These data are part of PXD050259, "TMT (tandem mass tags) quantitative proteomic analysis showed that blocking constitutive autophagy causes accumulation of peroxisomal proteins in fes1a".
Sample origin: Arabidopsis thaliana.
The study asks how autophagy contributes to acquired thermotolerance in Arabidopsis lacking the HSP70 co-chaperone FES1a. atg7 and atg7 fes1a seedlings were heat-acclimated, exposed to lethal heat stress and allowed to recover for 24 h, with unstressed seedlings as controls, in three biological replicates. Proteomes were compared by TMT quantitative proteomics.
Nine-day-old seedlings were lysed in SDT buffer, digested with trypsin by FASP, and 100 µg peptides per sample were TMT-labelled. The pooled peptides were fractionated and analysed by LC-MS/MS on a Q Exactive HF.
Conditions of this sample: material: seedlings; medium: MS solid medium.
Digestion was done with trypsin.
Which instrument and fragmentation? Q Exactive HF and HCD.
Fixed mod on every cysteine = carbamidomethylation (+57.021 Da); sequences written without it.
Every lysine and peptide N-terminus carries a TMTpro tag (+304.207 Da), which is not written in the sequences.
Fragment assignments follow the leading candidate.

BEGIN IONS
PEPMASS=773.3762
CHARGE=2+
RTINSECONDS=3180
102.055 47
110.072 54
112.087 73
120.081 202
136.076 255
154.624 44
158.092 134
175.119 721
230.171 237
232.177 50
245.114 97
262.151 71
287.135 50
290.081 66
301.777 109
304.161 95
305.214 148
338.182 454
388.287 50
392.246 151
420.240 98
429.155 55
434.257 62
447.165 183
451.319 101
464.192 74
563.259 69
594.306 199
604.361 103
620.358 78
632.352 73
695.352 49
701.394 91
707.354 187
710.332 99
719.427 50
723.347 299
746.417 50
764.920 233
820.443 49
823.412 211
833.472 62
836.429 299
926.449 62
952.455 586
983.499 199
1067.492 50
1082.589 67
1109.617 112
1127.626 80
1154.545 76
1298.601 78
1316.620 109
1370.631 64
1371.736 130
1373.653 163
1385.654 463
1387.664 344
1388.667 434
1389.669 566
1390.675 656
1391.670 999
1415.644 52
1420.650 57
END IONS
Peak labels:
- 175.119: y(1)
- 952.455: y(7)
- 836.429: b(5)
- 723.347: b(4)
- 823.412: y(6)
- 120.081: immonium F
- 594.306: b(3)
- 983.499: b(6)
- 447.165: y(3)-NH3
- 392.246: b(1)
- 305.214: cleaved tag
- 158.092: y(1)-NH3
- 710.332: y(5)
- 304.161: y(2)
- 464.192: y(3)
- 112.087: immonium R-NH3
- 563.259: y(4)
- 287.135: y(2)-NH3
- 1067.492: y(8)
- 695.352: a(4)
- 102.055: immonium E
Candidate: SSDEIFVCER
ID confidence: 90%
Mods: only the fixed ones | Calculated monoisotopic mass: 1544.7465 Da | Intensity explained: 35% | Cleavages seen: 9 of 9 | Source protein: Uncharacterized protein At5g64816 (At5g64816, Q8L8Q8) | Position in protein: 43-52